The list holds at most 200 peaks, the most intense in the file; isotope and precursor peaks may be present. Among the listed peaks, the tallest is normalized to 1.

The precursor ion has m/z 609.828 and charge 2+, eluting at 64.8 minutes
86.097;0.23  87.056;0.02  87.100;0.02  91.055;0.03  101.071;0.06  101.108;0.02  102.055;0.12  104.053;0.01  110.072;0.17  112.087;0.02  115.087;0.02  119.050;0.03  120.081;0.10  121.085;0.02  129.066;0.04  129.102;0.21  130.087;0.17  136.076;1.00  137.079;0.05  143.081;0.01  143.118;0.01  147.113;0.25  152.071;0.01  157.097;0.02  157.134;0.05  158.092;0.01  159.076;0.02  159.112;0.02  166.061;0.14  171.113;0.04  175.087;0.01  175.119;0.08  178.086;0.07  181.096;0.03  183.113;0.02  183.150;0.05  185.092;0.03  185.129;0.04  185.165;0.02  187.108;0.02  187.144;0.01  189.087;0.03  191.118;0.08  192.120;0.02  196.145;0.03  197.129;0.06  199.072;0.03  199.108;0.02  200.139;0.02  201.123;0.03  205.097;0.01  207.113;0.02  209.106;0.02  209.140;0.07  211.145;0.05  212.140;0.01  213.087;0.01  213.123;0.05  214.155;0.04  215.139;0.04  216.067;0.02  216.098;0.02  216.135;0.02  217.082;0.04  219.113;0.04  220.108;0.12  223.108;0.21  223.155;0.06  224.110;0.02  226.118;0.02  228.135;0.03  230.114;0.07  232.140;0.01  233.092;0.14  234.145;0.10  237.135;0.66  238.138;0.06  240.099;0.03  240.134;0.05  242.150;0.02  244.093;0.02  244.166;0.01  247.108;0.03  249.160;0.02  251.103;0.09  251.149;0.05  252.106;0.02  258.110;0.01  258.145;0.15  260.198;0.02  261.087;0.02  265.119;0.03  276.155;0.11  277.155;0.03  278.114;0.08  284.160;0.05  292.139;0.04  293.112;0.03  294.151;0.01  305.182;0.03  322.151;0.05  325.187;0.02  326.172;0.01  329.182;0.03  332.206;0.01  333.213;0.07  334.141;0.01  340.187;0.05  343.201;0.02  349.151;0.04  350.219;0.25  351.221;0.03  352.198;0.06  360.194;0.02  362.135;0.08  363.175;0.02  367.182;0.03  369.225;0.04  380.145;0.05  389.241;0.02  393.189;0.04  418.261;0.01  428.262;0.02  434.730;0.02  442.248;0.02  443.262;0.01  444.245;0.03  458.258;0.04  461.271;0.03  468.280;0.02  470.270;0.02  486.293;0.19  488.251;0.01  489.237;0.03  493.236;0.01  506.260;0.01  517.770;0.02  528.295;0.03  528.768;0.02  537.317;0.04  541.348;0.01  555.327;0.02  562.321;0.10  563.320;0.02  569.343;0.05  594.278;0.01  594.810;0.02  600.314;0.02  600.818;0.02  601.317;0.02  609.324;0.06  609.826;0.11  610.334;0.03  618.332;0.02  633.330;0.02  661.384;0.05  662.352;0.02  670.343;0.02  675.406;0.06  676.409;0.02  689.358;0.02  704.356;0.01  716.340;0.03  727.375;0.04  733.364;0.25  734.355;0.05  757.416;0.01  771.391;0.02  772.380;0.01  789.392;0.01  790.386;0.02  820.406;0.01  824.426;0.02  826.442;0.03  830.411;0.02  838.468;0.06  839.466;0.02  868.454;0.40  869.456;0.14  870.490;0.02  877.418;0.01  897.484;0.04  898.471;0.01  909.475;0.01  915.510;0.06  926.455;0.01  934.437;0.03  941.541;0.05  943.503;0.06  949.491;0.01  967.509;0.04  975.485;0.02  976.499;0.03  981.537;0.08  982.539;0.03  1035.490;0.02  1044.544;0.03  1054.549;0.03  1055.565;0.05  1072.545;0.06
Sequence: YNALRDPLEK, 99%
Monoisotopic mass: 1217.6404 Da | Explained intensity: 34% | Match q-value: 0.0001 | Protein: Spectrin alpha chain (spc-1, Q21408) | Neutral mass: 1217.641 Da
Annotated peaks: 136.076 -> imm(Y); 733.364 -> b6; 147.113 -> y1; 86.097 -> imm(L/I); 129.102 -> y1-H2O; 486.293 -> y4; 130.087 -> y1-NH3; 258.145 -> y2-H2O; 102.055 -> imm(E); 276.155 -> y2; 609.826 -> parent++; 278.114 -> b2; 1072.545 -> b9; 915.510 -> a8; 943.503 -> b8; 137.079 -> imm(Y) isotope; 340.187 -> internal-PLE; 941.541 -> y8; 349.151 -> b3; 1044.544 -> a9; 610.334 -> parent++ isotope; 716.340 -> b6-NH3; 367.182 -> b6++; 528.295 -> y9++; 600.818 -> parent-H2O++; 389.241 -> y3; 601.317 -> parent-H2O++ isotope; 261.087 -> b2-NH3; 87.100 -> imm(L/I) isotope; 618.332 -> b5; 830.411 -> b7; 112.087 -> imm(R-NH3); 87.056 -> imm(N); 101.108 -> imm(K); 468.280 -> y4-H2O; 326.172 -> internal-DPL; 757.416 -> y6
Probable second peptide in the scan: YSEYLTQVSK, charge 2, m/z 609.31; its peaks: 234.145 -> y2; 251.103 -> b2; 333.213 -> y3; 380.145 -> b3; 461.271 -> y4; 562.321 -> y5; 675.406 -> y6; 838.468 -> y7; 967.509 -> y8; 1054.549 -> y9

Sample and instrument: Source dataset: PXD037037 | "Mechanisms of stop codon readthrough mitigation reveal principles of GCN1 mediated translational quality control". Species listed for the study: Caenorhabditis elegans and Homo sapiens. The enzyme used for digestion was trypsin. Instrument: Q Exactive HF, HCD.